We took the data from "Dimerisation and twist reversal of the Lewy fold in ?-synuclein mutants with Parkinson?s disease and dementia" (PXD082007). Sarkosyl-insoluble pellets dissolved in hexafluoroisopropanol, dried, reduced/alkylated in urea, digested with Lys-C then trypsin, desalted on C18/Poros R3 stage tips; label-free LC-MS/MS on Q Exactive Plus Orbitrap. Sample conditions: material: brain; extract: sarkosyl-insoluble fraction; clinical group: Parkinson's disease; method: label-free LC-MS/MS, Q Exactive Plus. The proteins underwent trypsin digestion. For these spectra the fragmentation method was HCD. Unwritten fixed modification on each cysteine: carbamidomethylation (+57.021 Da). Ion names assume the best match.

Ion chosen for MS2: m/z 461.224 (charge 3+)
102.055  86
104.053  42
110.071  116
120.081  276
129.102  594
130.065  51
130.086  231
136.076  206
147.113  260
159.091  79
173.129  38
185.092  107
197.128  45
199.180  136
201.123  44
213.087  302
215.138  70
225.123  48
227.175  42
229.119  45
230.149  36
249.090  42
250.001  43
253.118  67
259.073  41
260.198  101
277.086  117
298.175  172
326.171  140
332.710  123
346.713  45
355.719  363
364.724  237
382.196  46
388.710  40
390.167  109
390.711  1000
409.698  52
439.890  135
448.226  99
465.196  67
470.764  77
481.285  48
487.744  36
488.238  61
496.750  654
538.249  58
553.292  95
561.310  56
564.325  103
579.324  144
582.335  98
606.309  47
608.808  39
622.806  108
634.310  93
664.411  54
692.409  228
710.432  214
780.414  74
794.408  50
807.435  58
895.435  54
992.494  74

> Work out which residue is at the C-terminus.
That is lysine (K).

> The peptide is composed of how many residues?
The peptide has 10 residues.

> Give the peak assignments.
y1 +K (147.113), y5 (780.414), y5 2+ (390.711), y6 +D (895.435), y6 2+ (448.226), y7 +P (992.494), y7 2+ (496.750), y8 2+ +L (553.292), b2 +M[+15.9949]E (277.086), b3 +L (390.167), y1-H2O (129.102), y1-NH3 (130.086), y5-NH3 2+ (382.196), y7-H2O 2+ (487.744), y7-NH3 2+ (488.238), y9-H2O 2+ (608.808), b2-CH4SO (213.087), b2-H2O (259.073), b3-CH4SO (326.171), b5-CH4SO (538.249), a2 (249.090), precursor-CH4SO 3+ (439.890), int. YRQW (634.310), imm E (102.055), imm M (104.053), imm Y (136.076), imm W (159.091)

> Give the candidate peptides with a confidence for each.
M[+15.9949]ELPDYRQWK
Probability correct: 99%

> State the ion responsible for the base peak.
Identity of m/z 390.711: y5 2+ - the last 5 residues (YRQWK), charge 2+.

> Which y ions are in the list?
y1, y5, y6, y7 and y8.

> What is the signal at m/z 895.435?
It is y6 at m/z 895.435: the last 6 residues (DYRQWK), charge 1+.